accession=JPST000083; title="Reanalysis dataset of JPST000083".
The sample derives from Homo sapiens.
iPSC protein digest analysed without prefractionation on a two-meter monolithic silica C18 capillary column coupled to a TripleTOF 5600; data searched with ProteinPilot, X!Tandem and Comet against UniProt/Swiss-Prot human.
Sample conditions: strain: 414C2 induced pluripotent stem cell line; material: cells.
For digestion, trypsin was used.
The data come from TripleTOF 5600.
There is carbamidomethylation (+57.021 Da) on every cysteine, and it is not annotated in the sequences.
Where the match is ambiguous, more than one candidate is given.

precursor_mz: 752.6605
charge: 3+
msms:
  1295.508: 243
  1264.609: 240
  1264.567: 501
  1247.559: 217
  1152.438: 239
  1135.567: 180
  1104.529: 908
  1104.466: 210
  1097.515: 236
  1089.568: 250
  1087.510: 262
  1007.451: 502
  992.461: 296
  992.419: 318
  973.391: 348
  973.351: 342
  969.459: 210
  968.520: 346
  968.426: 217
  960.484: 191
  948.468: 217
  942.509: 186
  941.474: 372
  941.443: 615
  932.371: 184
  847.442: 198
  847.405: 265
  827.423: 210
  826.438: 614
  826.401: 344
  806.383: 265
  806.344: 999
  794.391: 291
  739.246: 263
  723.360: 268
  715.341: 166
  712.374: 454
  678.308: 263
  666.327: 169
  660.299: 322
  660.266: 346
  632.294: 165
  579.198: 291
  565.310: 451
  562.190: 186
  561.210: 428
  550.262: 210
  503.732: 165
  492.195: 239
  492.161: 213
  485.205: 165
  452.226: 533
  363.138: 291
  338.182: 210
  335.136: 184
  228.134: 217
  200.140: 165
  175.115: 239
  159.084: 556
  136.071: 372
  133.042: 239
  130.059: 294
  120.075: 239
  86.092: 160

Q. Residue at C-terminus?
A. Residue: arginine (R).

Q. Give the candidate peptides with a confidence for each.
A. (-17.03)-QNHESVQWCYDNFINYR, 99%

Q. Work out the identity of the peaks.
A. b7 806.344, y8 1104.529, y7 941.443, y3 452.226, y15-NH3 2+ 1007.451, y5 712.374, y4 565.310, b5-H2O 561.210, b6-H2O 660.266, b8 992.419, b3 363.138, C(cam) immonium 133.042, b9 1152.438, y2 338.182, b5-NH3 562.190